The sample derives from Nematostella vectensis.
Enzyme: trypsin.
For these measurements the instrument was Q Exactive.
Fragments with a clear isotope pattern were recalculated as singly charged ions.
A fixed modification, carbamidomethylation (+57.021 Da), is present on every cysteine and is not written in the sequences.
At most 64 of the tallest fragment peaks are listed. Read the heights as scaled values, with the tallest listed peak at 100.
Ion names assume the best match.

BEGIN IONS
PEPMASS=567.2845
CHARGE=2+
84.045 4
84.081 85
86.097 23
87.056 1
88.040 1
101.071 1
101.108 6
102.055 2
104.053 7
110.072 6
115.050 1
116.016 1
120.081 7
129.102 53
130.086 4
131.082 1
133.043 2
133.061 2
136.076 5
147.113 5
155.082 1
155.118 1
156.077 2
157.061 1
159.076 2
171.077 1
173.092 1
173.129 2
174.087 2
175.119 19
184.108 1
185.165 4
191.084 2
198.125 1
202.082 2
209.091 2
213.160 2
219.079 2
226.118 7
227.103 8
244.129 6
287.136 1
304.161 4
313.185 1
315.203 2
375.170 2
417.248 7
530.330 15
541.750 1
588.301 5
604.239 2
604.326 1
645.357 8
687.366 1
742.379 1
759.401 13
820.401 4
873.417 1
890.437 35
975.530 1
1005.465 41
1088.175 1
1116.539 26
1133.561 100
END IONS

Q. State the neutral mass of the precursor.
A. It comes to 1132.554 Da, via (m/z − 1.00728) × 2.

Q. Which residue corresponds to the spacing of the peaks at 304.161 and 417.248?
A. gap=113.087; residue=leucine or isoleucine (L/I); residue mass=113.084

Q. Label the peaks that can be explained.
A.
- 175.119: y1 +R
- 304.161: y2 +E
- 417.248: y3 +I
- 530.330: y4 +I
- 645.357: y5 +D
- 759.401: y6 +N
- 890.437: y7 +M
- 1005.465: y8 +D
- 244.129: b2 +KD
- 375.170: b3 +M
- 604.239: b5 +ND
- 287.136: y2-NH3
- 742.379: y6-NH3
- 873.417: y7-NH3
- 226.118: b2-H2O
- 227.103: b2-NH3
- 101.108: a1
- 1133.561: precursor
- 84.045: E-H2O immonium
- 84.081: K-NH3 immonium
- 86.097: L/I immonium
- 87.056: N immonium
- 88.040: D immonium
- 102.055: E immonium
- 104.053: M immonium

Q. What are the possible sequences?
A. KDMNDIIER (near certain, 99%)

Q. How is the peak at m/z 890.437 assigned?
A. m/z 890.437 is identified as y7, representing the last 7 residues (MNDIIER), charge 1+.